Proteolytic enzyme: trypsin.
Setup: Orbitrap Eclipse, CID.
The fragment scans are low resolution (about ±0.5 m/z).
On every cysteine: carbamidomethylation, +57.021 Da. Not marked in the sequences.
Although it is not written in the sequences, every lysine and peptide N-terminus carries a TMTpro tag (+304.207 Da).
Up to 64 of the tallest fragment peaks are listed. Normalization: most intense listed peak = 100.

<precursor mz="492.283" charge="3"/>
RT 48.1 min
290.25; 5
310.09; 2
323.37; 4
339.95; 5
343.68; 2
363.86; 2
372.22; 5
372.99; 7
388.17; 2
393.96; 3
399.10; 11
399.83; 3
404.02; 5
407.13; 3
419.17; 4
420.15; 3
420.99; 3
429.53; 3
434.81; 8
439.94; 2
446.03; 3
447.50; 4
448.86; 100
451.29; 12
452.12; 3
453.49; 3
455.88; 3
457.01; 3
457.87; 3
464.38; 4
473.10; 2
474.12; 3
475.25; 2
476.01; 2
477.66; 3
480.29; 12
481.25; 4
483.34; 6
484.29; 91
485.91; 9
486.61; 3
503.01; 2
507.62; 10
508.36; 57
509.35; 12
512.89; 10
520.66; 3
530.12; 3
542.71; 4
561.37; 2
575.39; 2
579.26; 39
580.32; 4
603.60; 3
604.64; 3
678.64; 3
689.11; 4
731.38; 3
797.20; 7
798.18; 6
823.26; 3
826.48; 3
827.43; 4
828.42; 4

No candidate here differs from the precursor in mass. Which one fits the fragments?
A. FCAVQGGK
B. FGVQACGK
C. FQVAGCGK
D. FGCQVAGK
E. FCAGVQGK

D, which is FGCQVAGK. How many b and y ions match? 3 for A, 5 for B, 5 for C, 9 for D and 3 for E.

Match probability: 99%
Assigned peaks:
y1 +K	451.29
y2 +G	508.36
y3 +A	579.26
b4^2	399.10
b5^2 +V	448.86
y3 13C	580.32